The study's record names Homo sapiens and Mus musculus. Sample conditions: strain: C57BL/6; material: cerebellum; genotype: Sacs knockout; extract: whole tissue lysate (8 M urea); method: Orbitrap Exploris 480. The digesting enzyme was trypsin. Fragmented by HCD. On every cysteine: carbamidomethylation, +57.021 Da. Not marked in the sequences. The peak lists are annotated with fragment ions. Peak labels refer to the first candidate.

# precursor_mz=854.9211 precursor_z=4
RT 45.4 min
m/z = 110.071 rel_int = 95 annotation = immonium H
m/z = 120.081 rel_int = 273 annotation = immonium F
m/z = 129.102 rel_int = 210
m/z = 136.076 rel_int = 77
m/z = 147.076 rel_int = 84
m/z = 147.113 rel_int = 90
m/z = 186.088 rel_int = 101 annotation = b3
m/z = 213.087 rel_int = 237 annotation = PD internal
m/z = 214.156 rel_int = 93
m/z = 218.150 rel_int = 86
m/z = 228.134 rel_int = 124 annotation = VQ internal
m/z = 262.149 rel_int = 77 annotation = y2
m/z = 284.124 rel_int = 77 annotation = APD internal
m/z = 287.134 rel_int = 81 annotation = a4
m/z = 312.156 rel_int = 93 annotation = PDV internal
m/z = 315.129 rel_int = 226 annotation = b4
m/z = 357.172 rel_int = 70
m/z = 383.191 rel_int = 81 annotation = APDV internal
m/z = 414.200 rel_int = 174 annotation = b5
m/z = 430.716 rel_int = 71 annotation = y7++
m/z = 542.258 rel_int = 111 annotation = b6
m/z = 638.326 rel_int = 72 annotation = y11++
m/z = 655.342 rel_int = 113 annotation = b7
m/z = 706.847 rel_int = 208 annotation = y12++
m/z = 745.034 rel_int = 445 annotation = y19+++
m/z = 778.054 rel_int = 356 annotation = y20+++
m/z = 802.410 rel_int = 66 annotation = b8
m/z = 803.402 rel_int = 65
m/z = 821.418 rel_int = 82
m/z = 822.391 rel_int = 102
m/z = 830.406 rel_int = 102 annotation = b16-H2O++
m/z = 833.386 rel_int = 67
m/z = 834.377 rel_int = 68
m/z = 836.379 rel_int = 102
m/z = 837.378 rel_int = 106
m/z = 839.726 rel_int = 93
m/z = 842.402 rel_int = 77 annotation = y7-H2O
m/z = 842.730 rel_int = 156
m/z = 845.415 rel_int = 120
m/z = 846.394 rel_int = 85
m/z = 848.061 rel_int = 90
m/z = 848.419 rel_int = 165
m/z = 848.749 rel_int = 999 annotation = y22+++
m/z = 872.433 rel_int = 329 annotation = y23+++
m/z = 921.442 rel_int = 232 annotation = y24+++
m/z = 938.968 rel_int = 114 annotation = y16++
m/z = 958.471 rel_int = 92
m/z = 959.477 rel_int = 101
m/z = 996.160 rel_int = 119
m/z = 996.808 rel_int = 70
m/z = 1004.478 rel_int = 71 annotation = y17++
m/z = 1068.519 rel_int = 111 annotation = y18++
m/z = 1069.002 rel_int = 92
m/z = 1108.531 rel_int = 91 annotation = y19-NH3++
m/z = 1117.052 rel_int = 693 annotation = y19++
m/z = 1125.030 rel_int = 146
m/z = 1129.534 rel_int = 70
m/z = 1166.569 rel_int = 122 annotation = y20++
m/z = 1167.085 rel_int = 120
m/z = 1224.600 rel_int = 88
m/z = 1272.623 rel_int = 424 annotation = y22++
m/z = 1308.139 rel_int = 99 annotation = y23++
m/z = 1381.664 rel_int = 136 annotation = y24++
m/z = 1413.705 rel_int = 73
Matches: {"GGAEVQIFAPDVPQMHVIDHTKGEPSERESR": 0.99}
Modifications: none; Chemical formula: C146H230N44O49S; Monoisotopic mass: 3415.6579 Da; Precursor mass error: -0.8 ppm; Explained intensity: 69%; Bond coverage: 16 of 30; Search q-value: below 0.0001; Observed mass: 3415.655 Da